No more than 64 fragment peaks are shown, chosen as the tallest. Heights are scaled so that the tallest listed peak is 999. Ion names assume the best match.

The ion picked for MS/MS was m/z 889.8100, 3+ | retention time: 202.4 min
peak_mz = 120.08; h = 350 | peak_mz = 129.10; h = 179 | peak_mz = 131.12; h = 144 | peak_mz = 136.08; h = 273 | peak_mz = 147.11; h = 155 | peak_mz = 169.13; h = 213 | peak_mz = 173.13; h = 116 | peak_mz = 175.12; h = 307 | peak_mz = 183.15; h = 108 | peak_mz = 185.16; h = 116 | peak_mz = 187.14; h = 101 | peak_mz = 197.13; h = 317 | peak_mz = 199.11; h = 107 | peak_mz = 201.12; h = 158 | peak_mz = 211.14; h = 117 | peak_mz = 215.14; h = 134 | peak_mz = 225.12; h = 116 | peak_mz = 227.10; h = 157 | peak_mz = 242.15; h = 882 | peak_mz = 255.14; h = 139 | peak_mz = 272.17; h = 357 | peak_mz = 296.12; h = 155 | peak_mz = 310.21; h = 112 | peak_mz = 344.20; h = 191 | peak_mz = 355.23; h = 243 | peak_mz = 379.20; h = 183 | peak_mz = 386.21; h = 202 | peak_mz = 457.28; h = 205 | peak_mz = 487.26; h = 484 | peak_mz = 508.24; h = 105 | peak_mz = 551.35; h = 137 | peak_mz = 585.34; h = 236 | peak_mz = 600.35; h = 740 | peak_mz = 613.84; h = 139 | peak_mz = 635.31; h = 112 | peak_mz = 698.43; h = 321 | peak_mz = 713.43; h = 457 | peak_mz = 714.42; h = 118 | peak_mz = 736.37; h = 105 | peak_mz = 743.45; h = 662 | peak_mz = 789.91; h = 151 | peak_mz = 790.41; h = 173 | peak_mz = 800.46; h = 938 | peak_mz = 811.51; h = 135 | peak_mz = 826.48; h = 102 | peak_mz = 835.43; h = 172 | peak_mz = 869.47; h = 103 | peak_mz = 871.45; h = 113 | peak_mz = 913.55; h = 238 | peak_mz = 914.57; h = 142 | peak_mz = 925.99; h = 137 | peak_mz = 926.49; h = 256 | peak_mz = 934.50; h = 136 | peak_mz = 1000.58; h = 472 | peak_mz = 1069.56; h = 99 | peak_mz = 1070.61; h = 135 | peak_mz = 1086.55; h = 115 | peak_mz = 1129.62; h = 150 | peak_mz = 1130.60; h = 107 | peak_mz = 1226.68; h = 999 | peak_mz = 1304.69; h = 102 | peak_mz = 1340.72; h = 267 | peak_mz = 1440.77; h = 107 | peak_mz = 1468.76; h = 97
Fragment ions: 1226.68 = y11; 800.46 = y7; 242.15 = b2; 600.35 = y5; 487.26 = y4; 1000.58 = y9; 713.43 = y6; 272.17 = y2; 120.08 = imm F; 698.43 = b6; 197.13 = int. PV; 175.12 = y1; 1340.72 = y12; 355.23 = b3; 913.55 = y8; 585.34 = int. PVFLQ; 169.13 = int. PV-CO; 457.28 = y8^2; 386.21 = y3; 344.20 = int. PVF; 201.12 = int. SL; 227.10 = int. PE; 1129.62 = y10; 613.84 = y11^2; 255.14 = y2-NH3; 551.35 = b5; 811.51 = b7; 215.14 = int. LT; 211.14 = int. LP; 173.13 = int. SL-CO; 225.12 = b2-NH3; 310.21 = int. LPV; 183.15 = int. LP-CO; 199.11 = int. PE-CO; 1440.77 = b12; 187.14 = int. LT-CO; 1468.76 = y13
Top hit: LQLPVFLQQMQNPESLSILTNPR selected as M+1, moderate / LQLPVFLQ(deam)QMQNPESLSILTNPR, very low / LQLPVFLQQ(deam)MQNPESLSILTNPR, very low
Protein match: Ubiquilin-4 (UBQLN4, Q9NRR5) | Protein positions: 442-464

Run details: The origin of the sample is Homo sapiens. The sample: run type: fraction series; strain: HEK293; material: cells; dose: 250 µg peptide; fraction: 05. Digestion protease: trypsin. Precursors were fragmented using HCD.